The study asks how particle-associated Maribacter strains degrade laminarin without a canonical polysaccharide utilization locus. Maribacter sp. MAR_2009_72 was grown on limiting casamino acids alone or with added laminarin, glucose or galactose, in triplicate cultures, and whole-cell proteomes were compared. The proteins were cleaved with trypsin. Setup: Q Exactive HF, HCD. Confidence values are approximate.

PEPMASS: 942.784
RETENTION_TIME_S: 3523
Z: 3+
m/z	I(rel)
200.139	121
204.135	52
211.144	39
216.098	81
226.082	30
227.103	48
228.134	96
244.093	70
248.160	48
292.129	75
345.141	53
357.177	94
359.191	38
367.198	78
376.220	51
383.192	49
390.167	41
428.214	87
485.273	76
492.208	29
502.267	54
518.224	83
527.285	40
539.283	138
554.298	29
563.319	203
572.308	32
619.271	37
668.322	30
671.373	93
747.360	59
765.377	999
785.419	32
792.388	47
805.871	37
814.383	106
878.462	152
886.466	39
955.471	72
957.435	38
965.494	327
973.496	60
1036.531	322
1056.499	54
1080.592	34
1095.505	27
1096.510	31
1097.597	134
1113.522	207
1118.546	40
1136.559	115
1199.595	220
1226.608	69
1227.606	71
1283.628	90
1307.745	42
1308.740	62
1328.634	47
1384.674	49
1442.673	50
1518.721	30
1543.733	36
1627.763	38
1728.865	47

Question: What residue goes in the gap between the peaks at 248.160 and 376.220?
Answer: The gap amounts to 128.060; the matching residue is glutamine (Q) at residue mass 128.059.

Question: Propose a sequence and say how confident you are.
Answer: KNEISVNTSYFTNEYASLPEYQTK - confident

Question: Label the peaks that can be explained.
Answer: int LP at 211.144, int NT at 216.098, int NE-H2O at 226.082, int PE at 227.103, int NE at 244.093, y2 at 248.160, int YQ at 292.129, int TNE at 345.141, int NEI at 357.177, y3-NH3 at 359.191, y3 at 376.220, y6^2 at 383.192, int PEY at 390.167, b4 at 485.273, int FTNE at 492.208, int PEYQ at 518.224, y4 at 539.283, b5-H2O at 554.298, b5 at 572.308, int PEYQT at 619.271, y5 at 668.322, b6 at 671.373, y6 at 765.377, b7 at 785.419, b14-NH3^2 at 805.871, b14^2 at 814.383, y7 at 878.462, b8 at 886.466, y8 at 965.494, b9 at 973.496, y9 at 1036.531, b10-H2O at 1118.546, b10 at 1136.559, y10 at 1199.595, b11 at 1283.628, y11 at 1328.634, b12 at 1384.674, y12 at 1442.673, y13 at 1543.733, b14 at 1627.763

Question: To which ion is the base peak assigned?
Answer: The peak at m/z 765.377 comes from y6, that is, the last 6 residues (PEYQTK), charge 1+.

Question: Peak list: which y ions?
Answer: y2, y3, y4, y5, y6, y7, y8, y9, y10, y11, y12 and y13.

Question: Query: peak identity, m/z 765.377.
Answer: Ion y6 is the peak at m/z 765.377: the last 6 residues (PEYQTK), charge 1+.

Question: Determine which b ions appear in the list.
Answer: b4, b5, b6, b7, b8, b9, b10, b11, b12 and b14.